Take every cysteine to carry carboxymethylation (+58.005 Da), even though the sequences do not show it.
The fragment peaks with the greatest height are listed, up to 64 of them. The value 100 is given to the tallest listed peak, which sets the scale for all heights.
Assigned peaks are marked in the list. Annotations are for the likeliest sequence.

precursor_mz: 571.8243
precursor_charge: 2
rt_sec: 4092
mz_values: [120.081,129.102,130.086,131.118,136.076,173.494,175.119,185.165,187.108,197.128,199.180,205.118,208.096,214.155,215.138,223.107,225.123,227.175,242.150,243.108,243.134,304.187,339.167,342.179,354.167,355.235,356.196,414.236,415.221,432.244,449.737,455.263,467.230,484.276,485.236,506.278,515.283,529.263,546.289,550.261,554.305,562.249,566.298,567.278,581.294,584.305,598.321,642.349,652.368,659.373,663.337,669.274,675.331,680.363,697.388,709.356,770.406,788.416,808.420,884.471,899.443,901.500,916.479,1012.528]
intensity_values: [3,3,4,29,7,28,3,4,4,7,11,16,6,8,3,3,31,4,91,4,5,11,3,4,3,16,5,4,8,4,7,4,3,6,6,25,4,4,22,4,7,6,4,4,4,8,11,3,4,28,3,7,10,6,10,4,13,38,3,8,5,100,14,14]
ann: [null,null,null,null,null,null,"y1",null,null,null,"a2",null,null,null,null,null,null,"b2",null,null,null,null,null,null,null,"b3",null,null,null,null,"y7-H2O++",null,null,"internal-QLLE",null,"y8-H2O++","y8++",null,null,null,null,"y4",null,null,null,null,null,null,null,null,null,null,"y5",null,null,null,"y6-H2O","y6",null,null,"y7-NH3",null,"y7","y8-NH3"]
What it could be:
1. LIQLLEEER - firm
PTMs: none
Formula: C50H87N13O17
Precursor mass error: -0.2 ppm
Matched intensity: 24%
Backbone bonds with an ion: 6 of 8
Order not fixed by the main ion series: none

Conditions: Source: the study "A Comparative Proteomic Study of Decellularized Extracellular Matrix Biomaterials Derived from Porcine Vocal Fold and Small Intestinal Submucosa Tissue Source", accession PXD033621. Species sampled: Sus scrofa. The sample: material: vocal fold; treatment: decellularized. Proteolysis was carried out with trypsin. Measured on Orbitrap Fusion.